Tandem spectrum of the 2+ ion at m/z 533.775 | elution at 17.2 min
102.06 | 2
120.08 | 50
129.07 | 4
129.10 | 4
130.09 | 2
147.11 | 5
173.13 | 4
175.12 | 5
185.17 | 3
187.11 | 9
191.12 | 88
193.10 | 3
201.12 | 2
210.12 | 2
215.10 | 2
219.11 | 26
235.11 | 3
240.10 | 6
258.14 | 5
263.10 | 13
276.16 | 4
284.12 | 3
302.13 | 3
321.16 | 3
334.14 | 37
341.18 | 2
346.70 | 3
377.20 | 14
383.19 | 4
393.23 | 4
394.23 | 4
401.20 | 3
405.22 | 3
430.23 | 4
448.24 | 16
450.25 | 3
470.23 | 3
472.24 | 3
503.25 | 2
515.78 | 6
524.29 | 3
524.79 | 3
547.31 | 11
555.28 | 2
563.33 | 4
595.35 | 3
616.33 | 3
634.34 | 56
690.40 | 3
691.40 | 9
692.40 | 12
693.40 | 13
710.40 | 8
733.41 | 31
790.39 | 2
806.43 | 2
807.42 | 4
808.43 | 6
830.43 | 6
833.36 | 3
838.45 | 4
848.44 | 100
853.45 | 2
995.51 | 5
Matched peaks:
  848.44 y8
  191.12 a2
  634.34 y6
  120.08 imm F
  334.14 b3
  733.41 y7
  219.11 b2
  448.24 y4
  377.20 y3
  263.10 internal FD
  547.31 y5
  187.11 internal VS
  830.43 y8-H2O
  995.51 y9
  147.11 y1
  258.14 y2-H2O
  276.16 y2
  129.10 y1-H2O
  430.23 y4-H2O
  284.12 internal DVS-H2O
  302.13 internal DVS
  616.33 y6-H2O
  235.11 internal FD-CO
  401.20 internal DVSV
  215.10 internal DV
  130.09 y1-NH3
  102.06 imm E
Peptide matches:
1. AFDVSVATEK 0.99
Monoisotopic mass: 1065.5342 Da | Intensity explained: 77% | Cleavages seen: 9 of 9 | From protein: Type II secretion system protein I (epsI, P45775) | Species: Vibrio cholerae | Neutral mass: 1065.535 Da | Residues the ladder does not order: none

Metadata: Taxon: Vibrio cholerae O1 biovar El Tor str. N16961. Sample conditions: strain: N16961; material: membrane fraction; fraction: gel band 10. For digestion, trypsin was used. The experiment used Orbitrap Fusion Lumos as its mass spectrometer.